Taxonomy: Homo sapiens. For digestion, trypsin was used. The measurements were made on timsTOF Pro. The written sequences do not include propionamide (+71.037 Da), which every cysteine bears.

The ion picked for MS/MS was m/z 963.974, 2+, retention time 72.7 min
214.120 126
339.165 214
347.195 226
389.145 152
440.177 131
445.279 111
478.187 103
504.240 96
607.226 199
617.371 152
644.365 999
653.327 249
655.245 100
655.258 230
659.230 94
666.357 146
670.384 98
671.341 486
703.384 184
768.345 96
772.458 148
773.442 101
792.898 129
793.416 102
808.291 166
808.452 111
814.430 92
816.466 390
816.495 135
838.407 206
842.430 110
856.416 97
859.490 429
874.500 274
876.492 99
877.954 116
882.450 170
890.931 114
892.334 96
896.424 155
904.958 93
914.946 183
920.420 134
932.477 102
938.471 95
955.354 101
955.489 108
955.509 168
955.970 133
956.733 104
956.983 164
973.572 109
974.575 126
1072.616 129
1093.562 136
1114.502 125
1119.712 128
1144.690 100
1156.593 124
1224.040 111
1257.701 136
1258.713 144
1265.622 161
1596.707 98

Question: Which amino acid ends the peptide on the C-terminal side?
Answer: K = lysine.

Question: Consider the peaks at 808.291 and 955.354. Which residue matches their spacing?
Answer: Here the gap is 147.063, a match for phenylalanine (F) with its residue mass of 147.068.

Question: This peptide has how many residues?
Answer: Its length is 17 residues.

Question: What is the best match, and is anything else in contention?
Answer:
1. VCDMSSNFLSKPVDVSK - 99%

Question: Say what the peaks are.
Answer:
  644.365 y6
  772.458 y7 +K
  859.490 y8 +S
  389.145 b3 +VCD
  607.226 b5 +MS
  808.291 b7 +SN
  955.354 b8 +F
  890.931 b16²⁺
  838.407 b15-H2O²⁺

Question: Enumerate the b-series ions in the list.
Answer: b3, b5, b7, b8 and b16.